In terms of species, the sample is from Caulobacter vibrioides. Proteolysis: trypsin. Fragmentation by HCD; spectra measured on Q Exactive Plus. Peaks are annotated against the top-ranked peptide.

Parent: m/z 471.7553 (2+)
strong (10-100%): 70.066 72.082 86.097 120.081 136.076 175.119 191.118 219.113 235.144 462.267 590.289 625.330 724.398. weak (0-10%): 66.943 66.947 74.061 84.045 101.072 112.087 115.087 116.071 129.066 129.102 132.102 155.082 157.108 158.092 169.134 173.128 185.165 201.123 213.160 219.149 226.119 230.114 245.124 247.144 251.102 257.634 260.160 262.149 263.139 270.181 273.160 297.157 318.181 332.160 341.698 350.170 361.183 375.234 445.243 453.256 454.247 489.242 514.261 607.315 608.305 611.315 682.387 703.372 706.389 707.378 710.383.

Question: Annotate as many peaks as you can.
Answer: 175.119 is y1+; 262.149 is y2+; 375.234 is y3+; 462.267 is y4+; 625.330 is y5+; 724.398 is y6+; 219.113 is b2+; 318.181 is b3+; 157.108 is y1-H2O+; 158.092 is y1-NH3+; 245.124 is y2-NH3+; 445.243 is y4-NH3+; 607.315 is y5-H2O+; 608.305 is y5-NH3+; 706.389 is y6-H2O+; 707.378 is y6-NH3+; 191.118 is a2+; 173.128 is internal SI-CO; 201.123 is internal SI; 219.149 is internal FV-CO; 235.144 is internal VY-CO; 247.144 is internal FV; 251.102 is internal YS; 263.139 is internal VY; 332.160 is internal VYS-H2O; 350.170 is internal VYS; 72.082 is immonium V; 86.097 is immonium L/I; 112.087 is immonium R-NH3; 120.081 is immonium F; 136.076 is immonium Y

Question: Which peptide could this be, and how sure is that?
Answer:
  AFVYSISR - 99%